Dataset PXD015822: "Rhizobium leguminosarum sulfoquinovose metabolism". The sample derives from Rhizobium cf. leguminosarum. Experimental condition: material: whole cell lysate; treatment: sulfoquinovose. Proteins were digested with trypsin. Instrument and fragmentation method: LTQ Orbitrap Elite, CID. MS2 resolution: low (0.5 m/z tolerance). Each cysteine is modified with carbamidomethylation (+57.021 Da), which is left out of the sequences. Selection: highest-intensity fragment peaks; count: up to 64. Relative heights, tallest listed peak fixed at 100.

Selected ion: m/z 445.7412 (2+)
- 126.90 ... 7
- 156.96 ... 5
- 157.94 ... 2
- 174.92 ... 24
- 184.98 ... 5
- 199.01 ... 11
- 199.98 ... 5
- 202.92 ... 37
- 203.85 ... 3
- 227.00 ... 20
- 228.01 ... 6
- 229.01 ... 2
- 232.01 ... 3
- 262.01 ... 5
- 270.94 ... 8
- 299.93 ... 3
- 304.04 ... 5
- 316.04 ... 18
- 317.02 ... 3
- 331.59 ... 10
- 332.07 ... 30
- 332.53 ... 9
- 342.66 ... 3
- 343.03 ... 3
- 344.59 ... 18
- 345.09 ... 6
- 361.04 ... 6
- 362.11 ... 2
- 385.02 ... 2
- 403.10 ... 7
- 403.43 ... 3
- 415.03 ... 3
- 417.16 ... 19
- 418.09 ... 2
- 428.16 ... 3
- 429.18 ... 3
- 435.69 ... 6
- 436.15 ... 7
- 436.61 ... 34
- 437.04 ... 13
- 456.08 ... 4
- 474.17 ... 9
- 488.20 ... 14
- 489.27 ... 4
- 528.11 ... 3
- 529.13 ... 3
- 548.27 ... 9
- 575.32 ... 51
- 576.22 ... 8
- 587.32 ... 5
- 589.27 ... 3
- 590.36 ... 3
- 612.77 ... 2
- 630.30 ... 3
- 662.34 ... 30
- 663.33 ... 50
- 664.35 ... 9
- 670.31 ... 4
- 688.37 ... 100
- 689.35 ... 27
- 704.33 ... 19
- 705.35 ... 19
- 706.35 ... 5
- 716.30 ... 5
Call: AMLSALER
Confidence in the match: 0.99
Formula: C37H67N11O12S
Monoisotopic mass: 889.4691 Da
Explained intensity: 53%
Backbone bonds with an ion: 6 of 7
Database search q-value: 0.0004
Measured neutral mass: 889.468 Da
Fragment ions:
  304.04 y(2)
  417.16 y(3)
  488.20 y(4)
  575.32 y(5)
  688.37 y(6)
  344.59 y(6)++
  202.92 b(2)
  316.04 b(3)
  403.10 b(4)
  474.17 b(5)
  587.32 b(6)
  716.30 b(7)
  670.31 y(6)-H2O
  184.98 b(2)-H2O
  456.08 b(5)-H2O
  174.92 a(2) or y(1)
  436.61 prec-H2O++
  418.09 y(3) M+1
  489.27 y(4) M+1
  576.22 y(5) M+1
  689.35 y(6) M+1